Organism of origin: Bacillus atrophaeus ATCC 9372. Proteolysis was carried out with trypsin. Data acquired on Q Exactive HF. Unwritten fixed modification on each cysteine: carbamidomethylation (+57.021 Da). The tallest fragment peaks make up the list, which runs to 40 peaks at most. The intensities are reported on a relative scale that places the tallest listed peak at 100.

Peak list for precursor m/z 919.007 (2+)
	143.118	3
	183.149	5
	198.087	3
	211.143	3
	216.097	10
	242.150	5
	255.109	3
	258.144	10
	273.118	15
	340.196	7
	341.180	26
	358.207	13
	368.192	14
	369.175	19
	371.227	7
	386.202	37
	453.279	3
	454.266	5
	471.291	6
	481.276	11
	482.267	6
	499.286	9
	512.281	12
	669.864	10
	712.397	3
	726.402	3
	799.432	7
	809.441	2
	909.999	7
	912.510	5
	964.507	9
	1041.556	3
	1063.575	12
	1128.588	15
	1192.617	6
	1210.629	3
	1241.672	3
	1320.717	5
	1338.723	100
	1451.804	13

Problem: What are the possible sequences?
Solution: QSGIIPISELSSLHVEK (almost certain, 99%)

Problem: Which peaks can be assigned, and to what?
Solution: 183.15: int. IP-28 | 198.09: b2-18 | 211.14: int. IP | 216.10: b2 | 255.11: b3-18 | 258.14: y2-18 | 273.12: b3 | 358.21: a4 | 368.19: b4-18 | 369.18: b4-17 | 371.23: int. SGII | 386.20: b4 | 471.29: a5 | 481.28: b5-18 | 499.29: b5 | 512.28: y4 | 669.86: y12^2 | 712.40: y6 | 726.40: y13^2 | 799.43: y7 | 910.00: parent-18^2 | 912.51: y8 | 1041.56: y9 | 1128.59: y10 | 1241.67: y11 | 1320.72: y12-18 | 1338.72: y12 | 1451.80: y13